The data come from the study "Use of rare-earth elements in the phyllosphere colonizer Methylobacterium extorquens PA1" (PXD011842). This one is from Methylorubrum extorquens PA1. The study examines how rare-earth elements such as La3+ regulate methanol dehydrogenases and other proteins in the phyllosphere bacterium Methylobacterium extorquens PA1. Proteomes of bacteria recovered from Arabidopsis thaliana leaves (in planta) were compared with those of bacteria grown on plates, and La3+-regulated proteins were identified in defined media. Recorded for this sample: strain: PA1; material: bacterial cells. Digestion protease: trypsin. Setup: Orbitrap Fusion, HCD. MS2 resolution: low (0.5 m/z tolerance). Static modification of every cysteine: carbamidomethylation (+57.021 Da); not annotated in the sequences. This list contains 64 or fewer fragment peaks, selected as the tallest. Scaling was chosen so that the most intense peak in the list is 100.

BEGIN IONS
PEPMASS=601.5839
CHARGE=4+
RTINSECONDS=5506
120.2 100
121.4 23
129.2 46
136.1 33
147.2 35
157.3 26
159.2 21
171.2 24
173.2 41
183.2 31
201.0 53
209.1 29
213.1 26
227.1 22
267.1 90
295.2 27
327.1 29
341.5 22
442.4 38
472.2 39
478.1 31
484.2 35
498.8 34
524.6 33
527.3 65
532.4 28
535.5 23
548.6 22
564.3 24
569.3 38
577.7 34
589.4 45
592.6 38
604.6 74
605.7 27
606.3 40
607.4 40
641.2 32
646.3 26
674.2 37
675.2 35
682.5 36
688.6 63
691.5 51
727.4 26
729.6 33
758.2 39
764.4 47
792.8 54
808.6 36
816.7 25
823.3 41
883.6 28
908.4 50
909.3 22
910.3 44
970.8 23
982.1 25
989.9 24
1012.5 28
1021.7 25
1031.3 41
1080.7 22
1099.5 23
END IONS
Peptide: LSAAIEKIDAALADGTAFLKDAAK
Conf.: firm
Close rivals: none close
Modifications: none
Formula: C107H179N27O35
Monoisotopic mass: 2402.3057 Da
Precursor error: +0.3 ppm
Share of listed intensity explained: 25%
Bonds covered: 10 of 23
Neutral mass: 2402.306 Da
Residues the ladder does not order: I5-E6, I8-A10, A11-L12, A13-D14, G15-L19, K20-A23
Assigned peaks:
mz,ion
120.2,imm. F
604.6,y12 2+
201.0,b2
764.4,y23 3+
910.3,y18 2+
1031.3,y20 2+
173.2,a2
607.4,y18 3+
147.2,y1
1012.5,b10
532.4,y5
1021.7,y10
564.3,y17 3+